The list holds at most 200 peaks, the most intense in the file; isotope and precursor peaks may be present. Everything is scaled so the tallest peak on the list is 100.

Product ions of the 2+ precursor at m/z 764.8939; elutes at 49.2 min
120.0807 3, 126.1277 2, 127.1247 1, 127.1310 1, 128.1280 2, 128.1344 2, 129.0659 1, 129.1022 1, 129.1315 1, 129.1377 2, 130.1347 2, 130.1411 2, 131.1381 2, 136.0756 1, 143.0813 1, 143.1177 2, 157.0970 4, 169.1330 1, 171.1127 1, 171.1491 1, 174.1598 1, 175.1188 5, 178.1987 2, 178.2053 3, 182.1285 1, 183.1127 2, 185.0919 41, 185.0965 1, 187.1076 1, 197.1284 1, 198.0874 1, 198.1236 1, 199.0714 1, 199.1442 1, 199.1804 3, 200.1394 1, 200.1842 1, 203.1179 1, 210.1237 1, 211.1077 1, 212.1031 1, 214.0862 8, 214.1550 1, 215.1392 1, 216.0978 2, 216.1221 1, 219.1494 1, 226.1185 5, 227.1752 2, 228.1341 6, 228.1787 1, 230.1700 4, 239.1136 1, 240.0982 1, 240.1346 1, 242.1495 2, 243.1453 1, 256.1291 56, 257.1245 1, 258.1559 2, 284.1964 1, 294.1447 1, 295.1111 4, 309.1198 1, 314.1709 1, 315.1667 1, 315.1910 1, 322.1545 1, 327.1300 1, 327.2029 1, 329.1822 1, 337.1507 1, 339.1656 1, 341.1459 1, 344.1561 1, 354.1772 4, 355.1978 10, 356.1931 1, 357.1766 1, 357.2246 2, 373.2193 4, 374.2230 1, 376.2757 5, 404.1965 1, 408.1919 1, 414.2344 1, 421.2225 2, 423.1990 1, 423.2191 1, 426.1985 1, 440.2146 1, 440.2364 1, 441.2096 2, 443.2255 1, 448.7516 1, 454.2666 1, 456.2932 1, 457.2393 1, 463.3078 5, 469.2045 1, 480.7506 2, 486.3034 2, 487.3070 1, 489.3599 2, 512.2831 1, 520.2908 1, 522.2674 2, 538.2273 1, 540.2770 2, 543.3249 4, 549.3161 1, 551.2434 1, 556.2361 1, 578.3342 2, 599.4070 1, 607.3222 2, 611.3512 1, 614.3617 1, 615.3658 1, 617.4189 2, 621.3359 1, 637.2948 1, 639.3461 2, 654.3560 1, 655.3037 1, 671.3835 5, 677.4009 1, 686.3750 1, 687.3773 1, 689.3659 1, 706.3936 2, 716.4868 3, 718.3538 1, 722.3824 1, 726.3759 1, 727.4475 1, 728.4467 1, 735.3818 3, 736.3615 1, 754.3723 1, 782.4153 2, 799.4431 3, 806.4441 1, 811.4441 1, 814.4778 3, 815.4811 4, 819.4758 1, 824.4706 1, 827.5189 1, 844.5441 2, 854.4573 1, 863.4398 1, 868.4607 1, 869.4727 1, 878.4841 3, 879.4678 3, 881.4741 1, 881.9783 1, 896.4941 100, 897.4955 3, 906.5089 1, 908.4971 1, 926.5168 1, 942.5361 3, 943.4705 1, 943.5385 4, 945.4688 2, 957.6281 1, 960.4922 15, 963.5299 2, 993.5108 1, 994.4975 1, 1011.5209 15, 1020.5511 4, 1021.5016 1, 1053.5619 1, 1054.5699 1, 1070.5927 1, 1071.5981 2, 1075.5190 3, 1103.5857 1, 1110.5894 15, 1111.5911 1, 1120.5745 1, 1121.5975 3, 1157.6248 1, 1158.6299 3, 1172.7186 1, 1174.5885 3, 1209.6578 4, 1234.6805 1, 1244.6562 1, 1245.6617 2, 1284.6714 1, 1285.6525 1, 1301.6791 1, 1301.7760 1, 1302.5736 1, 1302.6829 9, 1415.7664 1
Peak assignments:
- 175.12: y1 +R
- 322.15: y2 +M[+15.9949]
- 421.22: y3 +V
- 520.29: y4 +V
- 607.32: y5 +S
- 735.38: y6 +Q
- 863.44: y7 +Q
- 960.49: y8 +P
- 480.75: y8^2
- 1075.52: y9 +D
- 1174.59: y10 +V
- 185.09: b2 +[+42.0106]-AA
- 256.13: b3 +A
- 355.20: b4 +V
- 454.27: b5 +V
- 258.16: y2-CH4SO
- 357.22: y3-CH4SO
- 404.20: y3-NH3
- 456.29: y4-CH4SO
- 543.32: y5-CH4SO
- 671.38: y6-CH4SO
- 718.35: y6-NH3
- 799.44: y7-CH4SO
- 423.22: y7-H2O^2
- 896.49: y8-CH4SO
- 943.47: y8-NH3
- 448.75: y8-CH4SO^2
- 1011.52: y9-CH4SO
- 1110.59: y10-CH4SO
- 1209.66: y11-CH4SO
- 157.10: a2
- 228.13: a3
- 327.20: a4
- 242.15: AAV internal
- 314.17: VVD internal
- 315.17: QSV internal
- 341.15: DPQ internal
- 344.16: QQS internal
- 354.18: PQQ internal
- 414.23: QSVV internal
- 440.21: VDPQ internal
- 441.21: PQQS internal
- 443.23: QQSV internal
- 469.20: DPQQ internal
- 540.28: PQQSV internal
- 639.35: PQQSVV internal
- 126.13: reporter
- 127.12: reporter
- 127.13: reporter
- 128.13: reporter
- 128.13: reporter
- 129.13: reporter
- 129.14: reporter
- 130.13: reporter
- 130.14: reporter
- 131.14: reporter
- 897.50: y8-CH4SO+i
- 1111.59: y10-CH4SO+i
Top hit: [+42.0106]-AAAVVDPQQSVVM[+15.9949]R (confidence 99%)
PTMs: acetylation on the N-terminus and oxidation on M13 | Error: +1.1 ppm | Cleavages seen: 12 of 13 | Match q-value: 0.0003 | Source protein: Perilipin-2 (Plin2, P43883) | Position in protein: 2-15 | Taxon: Mus musculus | Neutral mass: 1527.773 Da | Stretches of unproven order: A1-A2

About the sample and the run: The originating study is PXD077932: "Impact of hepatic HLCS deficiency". The sample analysed here came from Mus musculus. Recorded for this sample: run type: fraction series; material: liver; genotype: Hlcs floxed; time: 24 h fasted; tmt mix: eGFP-injected control and iCre-injected Hlcs liver knockout; fraction: 16. Protein cleavage by trypsin. Acquisition details: instrument Orbitrap Fusion Lumos, fragmentation HCD.